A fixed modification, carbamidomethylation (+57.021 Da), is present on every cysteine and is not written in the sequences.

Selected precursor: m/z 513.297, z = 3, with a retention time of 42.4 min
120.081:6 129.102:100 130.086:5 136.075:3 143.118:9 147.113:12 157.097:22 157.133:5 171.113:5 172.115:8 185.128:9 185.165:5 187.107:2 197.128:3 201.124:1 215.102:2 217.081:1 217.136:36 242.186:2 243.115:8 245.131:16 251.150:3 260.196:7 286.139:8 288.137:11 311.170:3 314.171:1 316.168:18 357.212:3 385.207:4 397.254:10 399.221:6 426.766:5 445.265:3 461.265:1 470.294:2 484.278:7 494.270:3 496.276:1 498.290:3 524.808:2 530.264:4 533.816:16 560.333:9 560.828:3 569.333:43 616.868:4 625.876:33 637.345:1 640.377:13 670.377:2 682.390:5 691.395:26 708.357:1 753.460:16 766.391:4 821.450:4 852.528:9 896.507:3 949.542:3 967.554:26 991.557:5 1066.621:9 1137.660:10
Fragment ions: [(147.113, "y1"), (260.196, "y2"), (397.254, "y3"), (640.377, "y5"), (753.460, "y6"), (852.528, "y7"), (426.766, "y7(2+)"), (967.554, "y8"), (484.278, "y8(2+)"), (1066.621, "y9"), (533.816, "y9(2+)"), (1137.660, "y10"), (569.333, "y10(2+)"), (625.876, "y11(2+)"), (691.395, "y12(2+)"), (461.265, "y12(3+)"), (157.097, "b2"), (288.137, "b3"), (130.086, "y1-NH3"), (242.186, "y2-H2O"), (494.270, "y4-H2O"), (949.542, "y8-H2O"), (524.808, "y9-H2O(2+)"), (560.333, "y10-H2O(2+)"), (616.868, "y11-H2O(2+)"), (682.390, "y12-H2O(2+)"), (129.102, "a2"), (143.118, "int. AV-CO"), (157.133, "int. LA-CO"), (171.113, "int. AV"), (185.128, "int. LA"), (187.107, "int. VD-CO"), (215.102, "int. VD"), (217.136, "int. ML-CO"), (245.131, "int. ML"), (251.150, "int. HL"), (286.139, "int. AVD"), (314.171, "int. VDV"), (316.168, "int. MLA"), (357.212, "int. IKD"), (385.207, "int. AVDV"), (399.221, "int. LAVD")]
Putative peptide: GVMLAVDVIKDHLK
Confidence: 99%
Formula: C69H120N18O19S; Calculated monoisotopic mass: 1536.8698 Da; Protein: Heat shock protein 60 (NEZAVI_LOCUS5599, A0A9P0EHF6); Location: 139-152; Neutral mass: 1536.869 Da; Order taken from the database: G1-V2, K10-D11

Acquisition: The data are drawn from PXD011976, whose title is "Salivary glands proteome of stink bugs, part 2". Sampled organism(s): Nezara viridula. Sample conditions: material: salivary glands; sex and stage: mature female; extract: soluble protein extract, trypsin digest. Enzyme used for proteolysis: trypsin. The instrument was Q Exactive Plus.